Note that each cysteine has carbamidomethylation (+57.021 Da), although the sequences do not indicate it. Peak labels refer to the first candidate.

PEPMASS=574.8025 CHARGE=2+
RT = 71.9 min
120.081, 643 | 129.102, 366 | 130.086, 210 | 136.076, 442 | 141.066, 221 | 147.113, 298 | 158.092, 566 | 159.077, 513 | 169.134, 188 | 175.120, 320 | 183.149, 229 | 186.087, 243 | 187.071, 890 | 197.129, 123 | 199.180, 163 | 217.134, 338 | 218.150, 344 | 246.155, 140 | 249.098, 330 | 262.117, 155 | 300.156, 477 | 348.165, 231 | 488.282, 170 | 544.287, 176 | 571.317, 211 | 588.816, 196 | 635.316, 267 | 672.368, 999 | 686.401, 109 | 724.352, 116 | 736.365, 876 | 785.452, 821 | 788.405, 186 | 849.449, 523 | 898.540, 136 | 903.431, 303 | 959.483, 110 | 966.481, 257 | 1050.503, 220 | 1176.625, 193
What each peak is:
175.120  y1
246.155  y2
488.282  y4
635.316  y5
736.365  y6
849.449  y7
187.071  b2
300.156  b3
158.092  y1-NH3
571.317  y5-CH4SO
672.368  y6-CH4SO
785.452  y7-CH4SO
898.540  y8-CH4SO
159.077  a2
Possible peptides:
1. DALLTM(+15.99)ELAR (confidence 99%)
PTMs: oxidation on M6 | Elemental formula: C48H85N13O17S | Precursor error: -0.2 ppm | Intensity explained: 52% | Neutral mass: 1147.590 Da | Order not shown by the fragments: D1-A2, E7-L8

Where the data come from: The sample was obtained from Cupriavidus metallidurans CH34. The sample: medium: Tris-buffered mineral salt medium with sodium gluconate. Digest: trypsin. Mass spectrometer: Orbitrap Exploris 480. Fragmentation method: HCD.